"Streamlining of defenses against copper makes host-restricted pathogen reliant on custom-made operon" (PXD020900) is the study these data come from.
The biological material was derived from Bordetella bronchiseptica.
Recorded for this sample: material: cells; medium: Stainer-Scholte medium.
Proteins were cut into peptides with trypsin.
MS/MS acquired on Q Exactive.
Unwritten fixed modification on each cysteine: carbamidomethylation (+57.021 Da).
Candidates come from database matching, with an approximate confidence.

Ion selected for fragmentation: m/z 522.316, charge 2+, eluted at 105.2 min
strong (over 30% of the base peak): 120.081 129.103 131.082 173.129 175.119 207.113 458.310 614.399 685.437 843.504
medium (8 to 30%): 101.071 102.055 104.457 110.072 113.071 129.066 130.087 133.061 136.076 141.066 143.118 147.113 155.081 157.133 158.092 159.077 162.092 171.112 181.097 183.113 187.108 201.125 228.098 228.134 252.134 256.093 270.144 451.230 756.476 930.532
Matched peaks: 175.119 -> y1 | 458.310 -> y4 | 614.399 -> y6 | 685.437 -> y7 | 756.476 -> y8 | 843.504 -> y9 | 930.532 -> y10 | 201.125 -> b2 | 158.092 -> y1-NH3 | 183.113 -> b2-H2O | 270.144 -> b3-H2O | 173.129 -> a2 | 228.134 -> int(AGV)
Candidate: LSSAAGVALVR (0.99)
Chemical formula: C45H82N14O14; Share of listed intensity explained: 41%; Bond coverage: 7 of 10; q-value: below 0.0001; Protein: Dihydroorotase, multifunctional complex type (pyrC_2, A0ABR4RJI2); Protein positions: 234-244; Neutral mass: 1042.617 Da; Order taken from the database: G6-V7, A8-V10